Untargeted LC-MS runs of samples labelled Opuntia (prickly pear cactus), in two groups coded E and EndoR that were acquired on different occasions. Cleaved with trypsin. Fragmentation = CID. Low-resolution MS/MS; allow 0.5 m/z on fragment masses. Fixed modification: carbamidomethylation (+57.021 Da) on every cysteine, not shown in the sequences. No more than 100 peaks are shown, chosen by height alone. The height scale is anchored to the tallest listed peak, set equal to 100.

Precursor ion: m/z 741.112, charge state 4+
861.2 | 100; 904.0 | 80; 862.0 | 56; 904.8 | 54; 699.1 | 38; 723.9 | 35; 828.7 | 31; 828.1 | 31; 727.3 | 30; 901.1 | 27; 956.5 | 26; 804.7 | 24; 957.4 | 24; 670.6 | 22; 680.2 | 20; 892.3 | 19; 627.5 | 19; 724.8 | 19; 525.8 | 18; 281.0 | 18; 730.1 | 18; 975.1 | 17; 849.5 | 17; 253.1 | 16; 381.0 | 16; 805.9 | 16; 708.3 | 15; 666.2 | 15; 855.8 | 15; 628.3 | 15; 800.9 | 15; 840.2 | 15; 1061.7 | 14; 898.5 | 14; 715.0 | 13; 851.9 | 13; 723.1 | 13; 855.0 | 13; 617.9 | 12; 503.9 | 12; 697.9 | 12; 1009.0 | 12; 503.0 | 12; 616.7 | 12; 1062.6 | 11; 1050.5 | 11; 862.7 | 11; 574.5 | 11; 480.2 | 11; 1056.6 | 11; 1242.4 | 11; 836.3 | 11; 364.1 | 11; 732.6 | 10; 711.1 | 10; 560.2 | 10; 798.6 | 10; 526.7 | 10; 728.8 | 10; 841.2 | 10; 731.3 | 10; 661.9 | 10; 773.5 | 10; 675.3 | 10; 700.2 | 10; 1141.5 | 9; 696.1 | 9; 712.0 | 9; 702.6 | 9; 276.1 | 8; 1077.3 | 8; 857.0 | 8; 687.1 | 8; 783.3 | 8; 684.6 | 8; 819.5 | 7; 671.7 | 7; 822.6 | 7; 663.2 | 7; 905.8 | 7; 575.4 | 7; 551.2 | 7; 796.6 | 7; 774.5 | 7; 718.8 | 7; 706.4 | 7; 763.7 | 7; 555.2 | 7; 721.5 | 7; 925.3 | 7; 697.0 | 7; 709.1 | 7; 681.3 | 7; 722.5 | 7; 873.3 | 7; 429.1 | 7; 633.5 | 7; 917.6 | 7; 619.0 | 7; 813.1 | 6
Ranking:
#1 AFHPPYKPSNDLIQSTDPICEAVQPH: 0.99
Modified residues: only the fixed ones | Calculated mass: 2960.4127 Da | Intensity explained: 27% | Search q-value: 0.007 | Observed mass: 2960.419 Da | Order not fixed by the main ion series: A1-D17, P18-I19, P25-H26
Marked peaks: 253.1 y2, 381.0 y3, 480.2 y4, 551.2 y5, 680.2 y6, 840.2 y7, 1050.5 y9, 525.8 y9²⁺, 956.5 b17²⁺, 1061.7 b19²⁺, 1141.5 b20²⁺, 828.1 b22³⁺, 861.2 b23³⁺, 904.0 b24³⁺, 364.1 y3-NH3, 663.2 y6-NH3, 276.1 y5²⁺ or b5²⁺, 681.3 y6 M+1